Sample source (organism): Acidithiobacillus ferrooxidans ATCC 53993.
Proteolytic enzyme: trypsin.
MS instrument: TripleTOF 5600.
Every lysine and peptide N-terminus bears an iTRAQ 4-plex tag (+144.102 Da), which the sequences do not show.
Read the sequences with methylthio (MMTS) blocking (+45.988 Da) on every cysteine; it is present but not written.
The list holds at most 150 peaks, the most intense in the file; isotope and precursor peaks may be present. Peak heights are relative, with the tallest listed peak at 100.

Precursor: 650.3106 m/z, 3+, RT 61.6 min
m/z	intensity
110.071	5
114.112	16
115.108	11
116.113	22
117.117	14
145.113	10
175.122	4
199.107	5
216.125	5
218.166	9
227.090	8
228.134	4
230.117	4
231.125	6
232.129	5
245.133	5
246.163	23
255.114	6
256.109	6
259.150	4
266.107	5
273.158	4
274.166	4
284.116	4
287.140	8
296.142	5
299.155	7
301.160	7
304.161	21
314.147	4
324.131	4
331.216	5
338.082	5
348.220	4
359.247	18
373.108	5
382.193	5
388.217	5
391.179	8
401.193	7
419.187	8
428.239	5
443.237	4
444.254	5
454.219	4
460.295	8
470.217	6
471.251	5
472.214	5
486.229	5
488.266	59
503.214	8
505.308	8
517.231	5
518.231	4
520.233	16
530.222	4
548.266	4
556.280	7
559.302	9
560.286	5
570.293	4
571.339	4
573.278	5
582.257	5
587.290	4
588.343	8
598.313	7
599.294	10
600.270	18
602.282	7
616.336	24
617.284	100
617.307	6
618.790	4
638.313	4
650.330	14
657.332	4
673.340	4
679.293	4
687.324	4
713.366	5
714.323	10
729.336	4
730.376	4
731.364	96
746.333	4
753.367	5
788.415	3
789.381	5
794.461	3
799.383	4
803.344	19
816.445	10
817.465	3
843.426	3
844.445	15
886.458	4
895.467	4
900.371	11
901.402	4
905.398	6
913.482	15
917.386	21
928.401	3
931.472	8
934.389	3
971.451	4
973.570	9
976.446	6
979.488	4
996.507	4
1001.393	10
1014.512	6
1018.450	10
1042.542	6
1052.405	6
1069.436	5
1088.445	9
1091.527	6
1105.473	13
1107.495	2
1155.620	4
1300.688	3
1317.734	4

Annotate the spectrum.
| m/z | ion |
|---|---|
| 304.161 | y2 +RE |
| 419.187 | y3 +D |
| 520.233 | y4 +T |
| 617.284 | y5 +P |
| 746.333 | y6 +E |
| 803.344 | y7 +G |
| 917.386 | y8 +N |
| 1018.450 | y9 +T |
| 1105.473 | y10 +S |
| 359.247 | b2 +TL |
| 616.336 | b4 +EQ |
| 731.364 | b5 +D |
| 844.445 | b6 +L |
| 931.472 | b7 +S |
| 287.140 | y2-NH3 |
| 503.214 | y4-NH3 |
| 600.270 | y5-NH3 |
| 900.371 | y8-NH3 |
| 1001.393 | y9-NH3 |
| 1088.445 | y10-NH3 |
| 713.366 | b5-H2O |
| 913.482 | b7-H2O |
| 1014.512 | b8-H2O |
| 218.166 | a1 |
| 460.295 | a3 |
| 588.343 | a4 |
| 199.107 | int. PT |
| 114.112 | reporter |
| 115.108 | reporter |
| 116.113 | reporter |
| 117.117 | reporter |

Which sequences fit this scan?
#1 TLEQDLSTNGEPTDRE 0.99

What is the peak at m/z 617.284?
m/z 617.284 is labelled y5, which refers to the last 5 residues (PTDRE), charge 1+.

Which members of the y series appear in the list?
y2, y3, y4, y5, y6, y7, y8, y9 and y10.

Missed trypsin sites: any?
1 skipped, after R15.

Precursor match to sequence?
Taking 650.3121 as the calculated m/z, the error equals -2.2 ppm.